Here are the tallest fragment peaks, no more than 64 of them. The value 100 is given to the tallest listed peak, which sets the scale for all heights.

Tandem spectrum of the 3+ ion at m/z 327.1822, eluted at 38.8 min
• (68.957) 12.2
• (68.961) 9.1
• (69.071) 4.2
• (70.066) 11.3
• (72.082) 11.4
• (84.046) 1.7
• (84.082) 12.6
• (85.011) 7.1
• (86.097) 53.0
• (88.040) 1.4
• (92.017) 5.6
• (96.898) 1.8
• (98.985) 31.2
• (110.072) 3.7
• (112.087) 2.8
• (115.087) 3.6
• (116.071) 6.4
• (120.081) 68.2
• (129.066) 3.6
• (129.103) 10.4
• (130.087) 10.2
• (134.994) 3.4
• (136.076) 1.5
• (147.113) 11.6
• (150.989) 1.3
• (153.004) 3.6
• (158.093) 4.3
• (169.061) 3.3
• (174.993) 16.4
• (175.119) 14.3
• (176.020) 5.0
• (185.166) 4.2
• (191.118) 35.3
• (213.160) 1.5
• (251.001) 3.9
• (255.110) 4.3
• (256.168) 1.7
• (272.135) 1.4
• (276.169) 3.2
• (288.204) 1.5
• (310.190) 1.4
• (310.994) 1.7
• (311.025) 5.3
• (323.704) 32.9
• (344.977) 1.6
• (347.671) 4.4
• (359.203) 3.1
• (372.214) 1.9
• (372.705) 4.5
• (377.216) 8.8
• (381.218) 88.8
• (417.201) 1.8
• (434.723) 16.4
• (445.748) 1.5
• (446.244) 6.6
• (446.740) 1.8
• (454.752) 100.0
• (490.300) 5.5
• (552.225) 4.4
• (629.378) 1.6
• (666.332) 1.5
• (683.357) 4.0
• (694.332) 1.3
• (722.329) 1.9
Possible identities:
1. AFDRITTR | 99%
Share of listed intensity explained: 62%
Backbone bonds with an ion: 7 of 7
Protein match: Eukaryotic translation initiation factor 3 subunit D (Eif3d, O70194)
Residues: 205-212
Taxon: Mus musculus
Stretches of unproven order: none
Ions assigned:
• (68.957) 12.2 "?"
• (68.961) 9.1 "?"
• (69.071) 4.2 "?"
• (70.066) 11.3 "?"
• (72.082) 11.4 "?"
• (84.046) 1.7 "?"
• (84.082) 12.6 "?"
• (85.011) 7.1 "?"
• (86.097) 53.0 "imm. L/I"
• (88.040) 1.4 "imm. D"
• (92.017) 5.6 "?"
• (96.898) 1.8 "?"
• (98.985) 31.2 "?"
• (110.072) 3.7 "?"
• (112.087) 2.8 "imm. R-NH3"
• (115.087) 3.6 "?"
• (116.071) 6.4 "?"
• (120.081) 68.2 "imm. F"
• (129.066) 3.6 "?"
• (129.103) 10.4 "?"
• (130.087) 10.2 "?"
• (134.994) 3.4 "?"
• (136.076) 1.5 "?"
• (147.113) 11.6 "?"
• (150.989) 1.3 "?"
• (153.004) 3.6 "?"
• (158.093) 4.3 "y1-NH3"
• (169.061) 3.3 "?"
• (174.993) 16.4 "?"
• (175.119) 14.3 "y1"
• (176.020) 5.0 "?"
• (185.166) 4.2 "?"
• (191.118) 35.3 "a2"
• (213.160) 1.5 "?"
• (251.001) 3.9 "?"
• (255.110) 4.3 "?"
• (256.168) 1.7 "?"
• (272.135) 1.4 "internal DR"
• (276.169) 3.2 "y2"
• (288.204) 1.5 "?"
• (310.190) 1.4 "?"
• (310.994) 1.7 "?"
• (311.025) 5.3 "?"
• (323.704) 32.9 "y5++"
• (344.977) 1.6 "?"
• (347.671) 4.4 "?"
• (359.203) 3.1 "y3-H2O"
• (372.214) 1.9 "y6-H2O++"
• (372.705) 4.5 "y6-NH3++"
• (377.216) 8.8 "y3"
• (381.218) 88.8 "y6++"
• (417.201) 1.8 "?"
• (434.723) 16.4 "?"
• (445.748) 1.5 "y7-H2O++"
• (446.244) 6.6 "?"
• (446.740) 1.8 "?"
• (454.752) 100.0 "y7++"
• (490.300) 5.5 "y4"
• (552.225) 4.4 "?"
• (629.378) 1.6 "y5-NH3"
• (666.332) 1.5 "?"
• (683.357) 4.0 "?"
• (694.332) 1.3 "?"
• (722.329) 1.9 "?"

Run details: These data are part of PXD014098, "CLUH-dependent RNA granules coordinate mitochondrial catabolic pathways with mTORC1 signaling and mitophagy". Origin (species): Mus musculus. The proteins were cleaved with trypsin. Spectra were acquired by HCD fragmentation; the instrument was Q Exactive.